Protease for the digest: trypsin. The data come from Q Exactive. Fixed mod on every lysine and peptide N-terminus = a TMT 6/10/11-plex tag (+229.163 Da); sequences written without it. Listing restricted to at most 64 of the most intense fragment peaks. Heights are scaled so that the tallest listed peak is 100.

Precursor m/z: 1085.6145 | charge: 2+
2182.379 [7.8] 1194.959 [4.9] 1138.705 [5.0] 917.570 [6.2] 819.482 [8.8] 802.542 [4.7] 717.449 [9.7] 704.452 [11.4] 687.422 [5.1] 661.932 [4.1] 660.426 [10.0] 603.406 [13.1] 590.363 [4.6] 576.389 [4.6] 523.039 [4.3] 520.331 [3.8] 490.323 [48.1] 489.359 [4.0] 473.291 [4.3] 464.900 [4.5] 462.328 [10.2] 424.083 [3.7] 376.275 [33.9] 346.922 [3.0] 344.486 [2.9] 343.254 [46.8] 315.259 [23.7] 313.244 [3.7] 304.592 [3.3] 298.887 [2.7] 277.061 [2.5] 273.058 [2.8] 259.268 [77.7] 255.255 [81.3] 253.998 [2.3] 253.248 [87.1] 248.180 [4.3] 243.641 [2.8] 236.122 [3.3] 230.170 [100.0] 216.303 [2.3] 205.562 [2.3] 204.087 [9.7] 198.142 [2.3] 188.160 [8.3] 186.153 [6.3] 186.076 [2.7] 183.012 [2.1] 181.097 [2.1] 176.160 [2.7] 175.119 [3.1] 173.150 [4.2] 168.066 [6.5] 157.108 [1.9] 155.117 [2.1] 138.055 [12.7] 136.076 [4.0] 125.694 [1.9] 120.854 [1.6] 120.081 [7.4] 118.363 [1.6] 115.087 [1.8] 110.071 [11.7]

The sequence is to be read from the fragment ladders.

The 2+ precursor ion, m/z 1085.6145, has neutral mass 2169.214 Da.

y series, read from the C-terminus, beginning at water plus a proton (19.018):
y1 376.275: +357.257 = K(+229.16)
y2 489.359: +113.084 = L/I
y3 576.389: +87.030 = S
y4 704.452: +128.063 = Q
y5 819.482: +115.030 = D
Remaining mass between the last y ion and MH+: 1350.74 = an unread stretch

b ions, from the N-terminus, starting at a proton (1.007):
b1 343.254: +342.247 = L/I with the terminal +229.16
b2 490.323: +147.069 = F
b3 603.406: +113.083 = L/I
b4 660.426: +57.020 = G
b5 717.449: +57.023 = G
b7 917.570: +200.121 = maybe L/I + S, or T + V; order not shown

Between the cleavages of b 917.570 and y 819.482, by the precursor mass: 434.18 = an unread stretch

Putting the steps together: LFLGG(200.121 Da)(434.18 Da)DQSLK. This is not a full sequence. L = Leu or Ile.

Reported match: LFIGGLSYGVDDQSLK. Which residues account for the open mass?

LS accounts for the 200.121 gap (calc. 200.116).
YGVD accounts for the 434.18 gap (calc. 434.180).
The peptide's calculated mass is 2169.209 Da.

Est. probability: 99%
Peaks accounted for: 120.081 imm(F), 136.076 imm(Y), 230.170 intact tag, 315.259 a1, 343.254 b1, 376.275 y1, 462.328 a2, 489.359 y2, 490.323 b2, 576.389 y3, 603.406 b3, 660.426 b4, 687.422 y4-17, 704.452 y4, 717.449 b5, 819.482 y5, 917.570 b7